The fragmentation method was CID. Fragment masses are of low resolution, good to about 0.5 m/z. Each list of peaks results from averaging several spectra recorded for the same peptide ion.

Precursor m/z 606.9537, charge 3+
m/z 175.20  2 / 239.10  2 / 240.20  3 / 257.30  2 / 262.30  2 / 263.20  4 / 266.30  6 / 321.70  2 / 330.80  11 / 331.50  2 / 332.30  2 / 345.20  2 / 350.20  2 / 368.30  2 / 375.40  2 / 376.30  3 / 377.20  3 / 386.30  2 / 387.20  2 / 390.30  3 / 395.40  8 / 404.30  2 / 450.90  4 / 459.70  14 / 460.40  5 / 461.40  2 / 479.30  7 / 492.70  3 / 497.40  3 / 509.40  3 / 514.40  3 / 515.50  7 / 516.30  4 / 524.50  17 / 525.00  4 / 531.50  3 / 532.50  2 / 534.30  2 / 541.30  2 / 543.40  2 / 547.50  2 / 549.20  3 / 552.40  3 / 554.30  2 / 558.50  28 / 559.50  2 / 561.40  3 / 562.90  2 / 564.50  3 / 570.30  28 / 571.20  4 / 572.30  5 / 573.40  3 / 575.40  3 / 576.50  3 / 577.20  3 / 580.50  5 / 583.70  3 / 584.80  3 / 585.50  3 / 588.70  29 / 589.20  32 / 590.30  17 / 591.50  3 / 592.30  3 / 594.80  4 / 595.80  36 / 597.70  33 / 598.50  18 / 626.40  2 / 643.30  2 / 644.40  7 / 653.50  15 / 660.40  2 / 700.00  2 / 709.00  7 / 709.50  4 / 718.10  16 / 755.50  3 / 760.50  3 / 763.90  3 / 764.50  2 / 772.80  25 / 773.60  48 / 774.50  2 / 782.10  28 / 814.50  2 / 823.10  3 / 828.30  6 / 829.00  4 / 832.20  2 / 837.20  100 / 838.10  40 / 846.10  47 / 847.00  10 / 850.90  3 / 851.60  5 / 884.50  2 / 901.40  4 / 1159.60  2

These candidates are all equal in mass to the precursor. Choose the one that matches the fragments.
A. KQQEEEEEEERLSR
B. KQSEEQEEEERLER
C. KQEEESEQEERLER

It is A, KQQEEEEEEERLSR. Matches (b and y ions) = 28 for A, 7 for B and 11 for C.

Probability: 99%
Assigned peaks: y1 +R at 175.20; y2 +S at 262.30; y5 +ERL at 660.40; y5^2 at 330.80; y6^2 +E at 395.40; y7^2 +E at 459.70; y8^2 +E at 524.50; y9^2 +E at 589.20; y10^2 +E at 653.50; y11^2 +E at 718.10; y12^2 +Q at 782.10; y13^2 +Q at 846.10; b7 at 901.40; y12-H2O^2 at 772.80; y13-H2O^3 at 558.50